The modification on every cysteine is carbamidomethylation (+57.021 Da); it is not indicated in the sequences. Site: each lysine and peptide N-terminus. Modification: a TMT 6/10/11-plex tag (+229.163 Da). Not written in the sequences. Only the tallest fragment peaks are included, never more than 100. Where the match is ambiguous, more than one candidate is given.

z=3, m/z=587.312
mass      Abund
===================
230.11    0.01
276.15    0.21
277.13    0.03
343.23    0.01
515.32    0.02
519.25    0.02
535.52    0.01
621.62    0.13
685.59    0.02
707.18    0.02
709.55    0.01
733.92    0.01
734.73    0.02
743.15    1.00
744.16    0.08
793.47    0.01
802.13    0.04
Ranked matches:
#1 LATLGGNGRGDQDTR (0.99)
PTMs: only the fixed ones | Calculated monoisotopic mass: 1758.9176 Da | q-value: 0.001 | Protein: EF-hand domain-containing protein (PECAL_1P19630, A0A8J2SDE6) | Protein positions: 625-639 | Protein's organism: Pelagomonas calceolata
Fragment annotation: 276.15 y2; 519.25 y4; 343.23 b1; 515.32 b3; 621.62 b11++; 743.15 b13++

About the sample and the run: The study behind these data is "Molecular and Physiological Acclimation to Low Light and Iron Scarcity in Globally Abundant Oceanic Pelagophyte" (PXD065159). The sample was taken from Pelagomonas calceolata. Sample details: strain: CCMP1756; material: cells; medium: Aquil synthetic seawater; mixed conditions: iron replete, deplete and resupply at high and low light, day and night, plus pooled reference; fraction: 10. Digested with trypsin. The spectra come from LTQ Orbitrap Velos, and fragmentation was by CID. Expect fragment mass errors of up to 0.5 m/z.